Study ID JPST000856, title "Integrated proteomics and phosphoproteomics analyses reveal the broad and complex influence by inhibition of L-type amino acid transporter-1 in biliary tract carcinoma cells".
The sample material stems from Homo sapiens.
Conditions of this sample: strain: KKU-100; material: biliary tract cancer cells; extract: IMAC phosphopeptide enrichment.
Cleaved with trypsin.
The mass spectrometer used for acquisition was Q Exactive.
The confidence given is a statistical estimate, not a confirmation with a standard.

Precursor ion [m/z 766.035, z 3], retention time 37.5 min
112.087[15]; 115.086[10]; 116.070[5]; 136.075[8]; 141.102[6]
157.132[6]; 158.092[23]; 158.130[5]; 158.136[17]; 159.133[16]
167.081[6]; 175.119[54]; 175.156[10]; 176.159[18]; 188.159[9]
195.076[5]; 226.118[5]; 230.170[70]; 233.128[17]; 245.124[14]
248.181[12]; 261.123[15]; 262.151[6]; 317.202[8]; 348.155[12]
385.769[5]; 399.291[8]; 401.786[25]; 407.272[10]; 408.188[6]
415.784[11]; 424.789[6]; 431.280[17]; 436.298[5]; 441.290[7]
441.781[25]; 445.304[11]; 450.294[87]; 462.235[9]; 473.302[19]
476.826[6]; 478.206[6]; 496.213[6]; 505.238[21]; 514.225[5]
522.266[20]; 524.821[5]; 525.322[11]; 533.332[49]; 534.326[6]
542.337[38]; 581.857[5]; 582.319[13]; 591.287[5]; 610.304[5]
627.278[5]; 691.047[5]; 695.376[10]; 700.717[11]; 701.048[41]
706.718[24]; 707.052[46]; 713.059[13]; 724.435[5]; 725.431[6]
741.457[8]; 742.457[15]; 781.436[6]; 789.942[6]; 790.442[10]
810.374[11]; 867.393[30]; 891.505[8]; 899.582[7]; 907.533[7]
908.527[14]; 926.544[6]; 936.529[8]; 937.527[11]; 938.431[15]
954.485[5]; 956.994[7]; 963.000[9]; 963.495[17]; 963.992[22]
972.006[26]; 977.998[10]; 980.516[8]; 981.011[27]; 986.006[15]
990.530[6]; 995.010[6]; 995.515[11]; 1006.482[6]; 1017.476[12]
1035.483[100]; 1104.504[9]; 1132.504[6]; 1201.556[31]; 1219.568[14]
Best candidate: (+229.16)-SRK(+229.16)S(+79.97)PS(+79.97)PAGGGSSPYSR
Conf.: confident, 99%
Mods: a TMT 6/10/11-plex tag on the N-terminus, a TMT 6/10/11-plex tag on K3, phosphorylation on S4 and phosphorylation on S6
Elemental formula: C85[13C]8H154N26[15N]2O35P2
Calculated monoisotopic mass: 2295.0816 Da
Cleavages seen: 10 of 16
Source protein: Cyclin-dependent kinase 13 (CDK13, Q14004)
Location: 337-353
Species: Homo sapiens
Fragment ions: y11 = 1035.483 | b4-H3PO4²⁺ = 450.294 | cleaved tag = 230.170 | y1 = 175.119 | y13-H3PO4 = 1201.556 | y9 = 867.393 | y1-NH3 = 158.092 | y4-NH3 = 505.238 | y4 = 522.266 | b2 = 473.302 | imm(R-NH3) = 112.087 | y10 = 938.431 | y2-NH3 = 245.124 | b6-H3PO4²⁺ = 582.319 | y11-H2O = 1017.476 | internal-SPY = 348.155 | a2 = 445.304 | y8 = 810.374 | b3²⁺ = 415.784 | b3-NH3²⁺ = 407.272 | y12-H3PO4 = 1104.504 | imm(Y) = 136.075 | b1 = 317.202 | b4-H3PO4 = 899.582 | y2 = 262.151 | y3-NH3 = 408.188 | internal-PAG = 226.118 | y5-H2O = 591.287